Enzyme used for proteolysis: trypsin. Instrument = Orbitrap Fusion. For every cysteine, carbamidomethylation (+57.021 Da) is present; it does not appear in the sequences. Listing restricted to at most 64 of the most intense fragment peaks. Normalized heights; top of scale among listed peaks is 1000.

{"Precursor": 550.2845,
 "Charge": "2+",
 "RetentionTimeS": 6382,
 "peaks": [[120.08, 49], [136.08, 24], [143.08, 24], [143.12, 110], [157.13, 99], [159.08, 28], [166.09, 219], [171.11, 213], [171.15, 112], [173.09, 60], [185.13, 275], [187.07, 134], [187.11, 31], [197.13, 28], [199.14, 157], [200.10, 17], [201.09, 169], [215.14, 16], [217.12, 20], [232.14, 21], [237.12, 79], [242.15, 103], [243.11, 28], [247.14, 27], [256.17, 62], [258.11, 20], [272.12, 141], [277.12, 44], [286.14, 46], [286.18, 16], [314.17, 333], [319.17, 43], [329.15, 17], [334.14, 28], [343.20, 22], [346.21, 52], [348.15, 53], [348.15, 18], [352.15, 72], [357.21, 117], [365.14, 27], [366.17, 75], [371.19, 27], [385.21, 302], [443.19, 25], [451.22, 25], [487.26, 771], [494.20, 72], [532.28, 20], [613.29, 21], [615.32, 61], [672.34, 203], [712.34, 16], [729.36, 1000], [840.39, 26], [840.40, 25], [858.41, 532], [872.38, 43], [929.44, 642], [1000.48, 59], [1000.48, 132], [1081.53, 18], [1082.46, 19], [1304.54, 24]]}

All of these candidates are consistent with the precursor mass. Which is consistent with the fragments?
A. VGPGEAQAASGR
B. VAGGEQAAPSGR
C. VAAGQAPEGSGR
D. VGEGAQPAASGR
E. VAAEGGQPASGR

Best fit: E
Matched ions (b and y): 3 for A, 7 for B, 7 for C, 4 for D and 13 for E.

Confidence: 0.90
Fragment matches: 143.08 -> int(AA), 143.12 -> a2, 159.08 -> int(AS), 171.11 -> b2, 173.09 -> int(AE-CO), 187.07 -> int(EG), 201.09 -> int(AE), 232.14 -> y2, 242.15 -> b3, 243.11 -> int(GGQ), 258.11 -> int(AEG), 272.12 -> int(AAE), 319.17 -> y3, 329.15 -> int(AAEG), 343.20 -> a4, 371.19 -> b4, 487.26 -> y5, 613.29 -> b7, 615.32 -> y6, 672.34 -> y7, 712.34 -> y8-NH3, 729.36 -> y8, 840.39 -> y9-H2O, 858.41 -> y9, 929.44 -> y10, 1000.48 -> y11